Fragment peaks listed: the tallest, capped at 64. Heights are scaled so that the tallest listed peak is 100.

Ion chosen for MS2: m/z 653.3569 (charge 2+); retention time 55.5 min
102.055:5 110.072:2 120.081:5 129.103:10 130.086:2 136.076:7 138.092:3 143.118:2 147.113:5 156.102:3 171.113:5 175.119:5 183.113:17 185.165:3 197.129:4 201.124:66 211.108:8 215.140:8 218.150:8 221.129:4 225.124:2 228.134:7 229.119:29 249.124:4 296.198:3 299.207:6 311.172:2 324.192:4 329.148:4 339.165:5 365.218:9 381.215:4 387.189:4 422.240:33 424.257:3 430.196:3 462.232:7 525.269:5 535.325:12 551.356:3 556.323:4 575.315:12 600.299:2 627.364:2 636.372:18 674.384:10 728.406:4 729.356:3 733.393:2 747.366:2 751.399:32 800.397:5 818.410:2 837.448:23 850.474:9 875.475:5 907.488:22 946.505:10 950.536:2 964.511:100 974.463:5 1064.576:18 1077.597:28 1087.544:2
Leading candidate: EVIGGVDTLGFAK - secure
PTMs: none
Molecular formula: C59H96N14O19
Precursor neutral mass: 1304.699 Da
Peak assignments:
102.055 5 a1
110.072 2 ?
120.081 5 imm F
129.103 10 y1-18
130.086 2 y1-17
136.076 7 ?
138.092 3 ?
143.118 2 internal IG-28
147.113 5 y1
156.102 3 ?
171.113 5 internal IG
175.119 5 ?
183.113 17 ?
185.165 3 ?
197.129 4 internal TL-18
201.124 66 a2
211.108 8 b2-18
215.140 8 internal TL
218.150 8 y2
221.129 4 ?
225.124 2 ?
228.134 7 internal IGG
229.119 29 b2
249.124 4 ?
296.198 3 ?
299.207 6 ?
311.172 2 ?
324.192 4 b3-18
329.148 4 internal GGVD
339.165 5 ?
365.218 9 y3
381.215 4 b4-18
387.189 4 internal DTLG
422.240 33 y4
424.257 3 ?
430.196 3 ?
462.232 7 ?
525.269 5 ?
535.325 12 y5
551.356 3 ?
556.323 4 ?
575.315 12 ?
600.299 2 ?
627.364 2 ?
636.372 18 y6
674.384 10 ?
728.406 4 ?
729.356 3 ?
733.393 2 y7-18
747.366 2 ?
751.399 32 y7
800.397 5 ?
818.410 2 ?
837.448 23 ?
850.474 9 y8
875.475 5 ?
907.488 22 y9
946.505 10 y10-18
950.536 2 ?
964.511 100 y10
974.463 5 ?
1064.576 18 ?
1077.597 28 y11
1087.544 2 ?
Likely interfering peptide: ELGGLYVIGTER/2 at m/z 653.85, with y1 175.119, y4 462.232, y5 575.315, y6 674.384, y7 837.448, y8 950.536, y10 1064.576

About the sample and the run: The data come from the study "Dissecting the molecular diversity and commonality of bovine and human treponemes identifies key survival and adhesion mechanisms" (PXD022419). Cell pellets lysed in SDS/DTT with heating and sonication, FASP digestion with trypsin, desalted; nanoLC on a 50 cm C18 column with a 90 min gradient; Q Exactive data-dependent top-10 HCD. The sample: organism: Treponema phagedenis; material: cell pellet. Proteins were digested with trypsin. Measurements were performed with Q Exactive as the instrument.